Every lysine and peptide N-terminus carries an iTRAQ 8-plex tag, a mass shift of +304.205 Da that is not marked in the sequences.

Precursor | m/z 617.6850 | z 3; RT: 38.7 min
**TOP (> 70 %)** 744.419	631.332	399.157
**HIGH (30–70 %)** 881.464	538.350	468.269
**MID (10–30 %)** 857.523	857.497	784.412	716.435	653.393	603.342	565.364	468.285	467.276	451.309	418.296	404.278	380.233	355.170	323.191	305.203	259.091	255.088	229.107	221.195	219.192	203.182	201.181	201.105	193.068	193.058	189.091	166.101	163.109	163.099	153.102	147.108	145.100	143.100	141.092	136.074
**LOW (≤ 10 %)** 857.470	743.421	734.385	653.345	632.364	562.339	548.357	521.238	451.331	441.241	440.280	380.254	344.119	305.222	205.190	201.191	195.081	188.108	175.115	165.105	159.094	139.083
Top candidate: YYLLIPMDSK - 99%
PTMs: only the fixed ones
Matched intensity: 34%
Bond coverage: 8 of 9
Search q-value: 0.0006
Protein: PqqD family protein (TEU_03450, A0A097QSN8)
Measured neutral mass: 1850.033 Da
Order not shown by the fragments: M7-D8
Explained peaks: 136.07 imm. Y, 440.28 a1, 441.24 y5^2+, 451.31 y1, 468.27 b1, 538.35 y2, 603.34 a2, 631.33 b2, 716.44 a3, 744.42 b3, 784.41 y4, 857.50 b4, 881.46 y5

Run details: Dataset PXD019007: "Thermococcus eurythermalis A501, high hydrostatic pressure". The sample is from Thermococcus eurythermalis. Conditions of this sample: strain: A501; material: cells; medium: Thermococcales rich medium; genome: CP008887-CP008888. The digestion used trypsin. Measured on TripleTOF 5600.